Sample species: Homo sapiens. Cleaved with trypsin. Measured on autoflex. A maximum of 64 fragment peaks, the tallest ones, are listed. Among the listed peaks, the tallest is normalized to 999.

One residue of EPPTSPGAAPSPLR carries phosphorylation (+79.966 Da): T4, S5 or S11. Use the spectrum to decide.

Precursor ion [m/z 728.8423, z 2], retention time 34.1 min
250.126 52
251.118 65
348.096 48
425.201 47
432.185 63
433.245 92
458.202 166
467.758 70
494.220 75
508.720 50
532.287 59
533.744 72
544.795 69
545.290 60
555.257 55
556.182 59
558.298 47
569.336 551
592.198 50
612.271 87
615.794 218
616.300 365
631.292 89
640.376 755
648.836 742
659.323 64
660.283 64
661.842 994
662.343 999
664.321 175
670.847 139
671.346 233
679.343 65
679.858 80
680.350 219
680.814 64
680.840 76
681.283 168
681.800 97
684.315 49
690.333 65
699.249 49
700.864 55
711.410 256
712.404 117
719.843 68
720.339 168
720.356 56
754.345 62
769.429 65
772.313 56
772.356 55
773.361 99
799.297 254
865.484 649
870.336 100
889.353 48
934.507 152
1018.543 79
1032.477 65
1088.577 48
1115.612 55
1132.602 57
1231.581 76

On the basis of b4 at 425.201 and y10 at 1032.477, the site that fits is S5, not T4. The ions y5 at 569.336, y6 at 640.376 and y9 at 865.484 fit S5 and not S11. The modified residue is S5: EPPTS[Phospho]PGAAPSPLR.

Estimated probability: 0.99
Identified fragments:
| m/z | ion |
|---|---|
| 425.20 | b4 |
| 433.25 | y9²⁺ |
| 467.76 | y10-H3PO4²⁺ |
| 494.22 | b5-H3PO4 |
| 569.34 | y5 |
| 592.20 | b5 |
| 615.79 | y12²⁺ |
| 640.38 | y6 |
| 664.32 | y13²⁺ |
| 679.86 | prec-H3PO4²⁺ |
| 711.41 | y7 |
| 799.30 | b8-H2O |
| 865.48 | y9 |
| 870.34 | b9-H2O |
| 934.51 | y10-H3PO4 |
| 1032.48 | y10 |
| 1132.60 | y12-H3PO4 |